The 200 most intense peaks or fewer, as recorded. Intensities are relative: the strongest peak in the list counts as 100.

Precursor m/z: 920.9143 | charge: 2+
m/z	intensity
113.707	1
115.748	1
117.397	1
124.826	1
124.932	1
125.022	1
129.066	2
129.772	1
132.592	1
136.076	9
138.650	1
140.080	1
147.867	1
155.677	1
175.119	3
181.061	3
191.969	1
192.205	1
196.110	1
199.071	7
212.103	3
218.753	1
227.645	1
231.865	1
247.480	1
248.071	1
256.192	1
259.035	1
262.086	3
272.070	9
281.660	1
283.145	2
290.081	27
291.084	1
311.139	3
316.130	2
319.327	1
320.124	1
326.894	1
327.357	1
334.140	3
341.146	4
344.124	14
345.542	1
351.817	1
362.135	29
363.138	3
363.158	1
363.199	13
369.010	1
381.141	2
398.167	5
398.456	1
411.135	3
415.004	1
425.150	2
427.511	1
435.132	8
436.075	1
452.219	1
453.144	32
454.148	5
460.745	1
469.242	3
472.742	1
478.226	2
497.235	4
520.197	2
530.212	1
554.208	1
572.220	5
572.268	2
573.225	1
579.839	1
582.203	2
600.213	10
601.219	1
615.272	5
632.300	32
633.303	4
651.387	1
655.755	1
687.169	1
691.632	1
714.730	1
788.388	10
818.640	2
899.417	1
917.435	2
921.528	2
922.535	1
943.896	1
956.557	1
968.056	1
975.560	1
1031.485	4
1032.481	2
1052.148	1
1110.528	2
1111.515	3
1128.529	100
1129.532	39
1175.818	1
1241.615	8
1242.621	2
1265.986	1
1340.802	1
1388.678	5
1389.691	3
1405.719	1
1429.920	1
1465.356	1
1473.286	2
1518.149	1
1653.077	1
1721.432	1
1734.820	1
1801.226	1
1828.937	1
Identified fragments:
175.119	y1 +R
363.199	y3 +ST
478.226	y4 +D
632.300	y6 +PG
788.388	y8 +GV
917.435	y9 +E
1031.485	y10 +N
1128.529	y11 +P
1241.615	y12 +I
1388.678	y13 +F
290.081	b2 +(ac)-SC(cam)
453.144	b3 +Y
600.213	b4 +F
615.272	y6-NH3
899.417	y9-H2O
1110.528	y11-H2O
272.070	b2-H2O
435.132	b3-H2O
582.203	b4-H2O
262.086	a2
425.150	a3
572.220	a4
212.103	internal PN
283.145	internal YF-CO
311.139	internal YF
341.146	internal PNE
398.167	internal PNEG
497.235	internal PNEGV
136.076	Imm-Y
291.084	b2+i
454.148	b3+i
573.225	a4+i
601.219	b4+i
633.303	y6+i
1032.481	y10+i
1129.532	y11+i
1242.621	y12+i
1389.691	y13+i
Peptide matches:
- (ac)-SC(cam)YFIPNEGVPGDSTR [secure, 99%]
Precursor error: +2.3 ppm; Intensity explained: 71%; Taxon: Homo sapiens; Precursor neutral mass: 1839.814 Da; Residues whose order the peaks leave open: S1-C2, G9-V10, P11-G12, S14-T15

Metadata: Source species: Homo sapiens. Sample details: clinical group: histologically normal; time: adult; material: prostate; extract: SDS-PAGE gel protein fractionation; method: gel fractionation, LTQ Orbitrap Elite; fraction: 22. How were the ions fragmented? By HCD.